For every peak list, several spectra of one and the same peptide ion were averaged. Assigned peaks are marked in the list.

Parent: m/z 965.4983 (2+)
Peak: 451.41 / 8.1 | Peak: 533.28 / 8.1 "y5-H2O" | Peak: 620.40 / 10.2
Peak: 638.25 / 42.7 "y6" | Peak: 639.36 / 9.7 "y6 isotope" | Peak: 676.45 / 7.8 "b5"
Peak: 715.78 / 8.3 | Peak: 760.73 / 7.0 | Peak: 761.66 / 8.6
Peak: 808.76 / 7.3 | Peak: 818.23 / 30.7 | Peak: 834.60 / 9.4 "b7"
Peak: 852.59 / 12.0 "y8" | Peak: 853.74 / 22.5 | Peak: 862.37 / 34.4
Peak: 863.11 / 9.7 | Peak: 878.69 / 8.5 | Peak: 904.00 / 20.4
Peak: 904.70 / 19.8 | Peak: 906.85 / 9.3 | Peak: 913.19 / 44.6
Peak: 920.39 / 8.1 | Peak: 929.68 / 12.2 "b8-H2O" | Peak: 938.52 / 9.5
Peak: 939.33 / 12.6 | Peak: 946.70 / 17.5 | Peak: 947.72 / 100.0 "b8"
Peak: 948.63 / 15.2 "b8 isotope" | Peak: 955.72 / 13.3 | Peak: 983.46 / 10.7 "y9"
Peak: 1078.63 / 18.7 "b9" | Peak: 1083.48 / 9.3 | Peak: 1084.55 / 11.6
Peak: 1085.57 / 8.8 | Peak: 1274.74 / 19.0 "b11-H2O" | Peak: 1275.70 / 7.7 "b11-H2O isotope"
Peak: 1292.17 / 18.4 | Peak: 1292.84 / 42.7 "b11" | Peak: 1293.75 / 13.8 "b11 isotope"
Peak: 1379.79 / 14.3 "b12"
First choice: [iTRAQ8plex]-AASAAGTIMTLSSWATS 0.90
Molecular formula: C76[13C]7H136N21[15N]O28S | Bond coverage: 6 of 16 | Order not fixed by the main ion series: A1-A5, G6-T7, T10-L11, S13-S17

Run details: Sample source (organism): Arabidopsis thaliana. These are CID spectra. The fragment scans are low resolution (about ±0.5 m/z).